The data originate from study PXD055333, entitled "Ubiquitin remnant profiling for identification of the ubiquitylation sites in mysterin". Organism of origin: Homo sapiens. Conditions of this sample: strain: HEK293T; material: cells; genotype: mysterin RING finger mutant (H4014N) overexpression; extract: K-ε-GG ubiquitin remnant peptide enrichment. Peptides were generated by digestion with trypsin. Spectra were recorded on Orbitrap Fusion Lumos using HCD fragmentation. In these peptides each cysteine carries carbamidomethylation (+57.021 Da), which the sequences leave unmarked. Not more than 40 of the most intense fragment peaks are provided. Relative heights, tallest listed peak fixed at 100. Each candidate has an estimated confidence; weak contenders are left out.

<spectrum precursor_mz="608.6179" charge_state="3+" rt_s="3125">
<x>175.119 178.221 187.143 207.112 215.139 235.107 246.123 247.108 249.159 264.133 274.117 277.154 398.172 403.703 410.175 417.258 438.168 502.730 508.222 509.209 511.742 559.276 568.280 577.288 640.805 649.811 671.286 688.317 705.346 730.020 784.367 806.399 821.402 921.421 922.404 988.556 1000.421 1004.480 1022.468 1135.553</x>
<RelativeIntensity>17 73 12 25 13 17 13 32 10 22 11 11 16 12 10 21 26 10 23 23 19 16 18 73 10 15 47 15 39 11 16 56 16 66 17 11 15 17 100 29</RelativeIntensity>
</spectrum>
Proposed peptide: QYYAYLTDTQCK[GG]R, very strong
Modified residues: a diglycine remnant of ubiquitin on K12
Formula: C79H118N22O26S
Calculated mass: 1822.8308 Da
Backbone bonds with an ion: 9 of 12
Protein's organism: Homo sapiens
Fragment matches: y1 175.119, y2 417.258, y3 577.288, y4 705.346, y5 806.399, y5^2 403.703, y6 921.421, y7 1022.468, y7^2 511.742, y8 1135.553, y8^2 568.280, y9^2 649.811, y4-NH3 688.317, y7-H2O^2 502.730, y8-H2O^2 559.276, y9-H2O^2 640.805, b2-H2O 274.117, b3-NH3 438.168, b4-H2O 508.222, b5-H2O 671.286, b6-H2O 784.367, a2 264.133, int. LT-CO 187.143, int. YA-CO 207.112, int. LT 215.139, int. YA 235.107, int. YL-CO 249.159, int. YL 277.154, int. YYA 398.172